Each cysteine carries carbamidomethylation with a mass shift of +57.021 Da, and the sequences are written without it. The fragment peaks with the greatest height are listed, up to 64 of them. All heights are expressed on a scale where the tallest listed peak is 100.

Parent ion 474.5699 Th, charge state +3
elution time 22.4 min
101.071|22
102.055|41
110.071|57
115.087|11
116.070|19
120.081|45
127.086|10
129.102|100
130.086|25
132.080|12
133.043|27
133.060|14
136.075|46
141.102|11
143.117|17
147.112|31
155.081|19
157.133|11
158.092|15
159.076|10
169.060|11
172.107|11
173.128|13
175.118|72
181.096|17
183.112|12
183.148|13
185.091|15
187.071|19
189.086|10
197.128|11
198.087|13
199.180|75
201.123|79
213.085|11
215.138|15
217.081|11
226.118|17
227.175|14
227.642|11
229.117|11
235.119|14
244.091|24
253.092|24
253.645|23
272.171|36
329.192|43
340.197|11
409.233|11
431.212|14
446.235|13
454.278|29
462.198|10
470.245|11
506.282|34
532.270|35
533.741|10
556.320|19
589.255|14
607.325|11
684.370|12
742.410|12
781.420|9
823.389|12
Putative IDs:
1) LLEGGETDKW(+31.99)NK: 0.40
Neutral mass: 1420.688 Da
Peaks accounted for:
imm(E)	102.055
y1-H2O	129.102
y1-NH3	130.086
y1	147.112
a2	199.180
b2	227.175
y3-NH3	462.198
y9²⁺	533.741
y10-H2O²⁺	589.255
y6	823.389

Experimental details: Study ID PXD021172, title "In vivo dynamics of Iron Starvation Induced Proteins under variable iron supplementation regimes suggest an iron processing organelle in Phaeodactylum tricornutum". Species of origin: Phaeodactylum tricornutum. Conditions of this sample: material: cells. The proteins had been digested by trypsin. Measurements were performed with Q Exactive Plus as the instrument.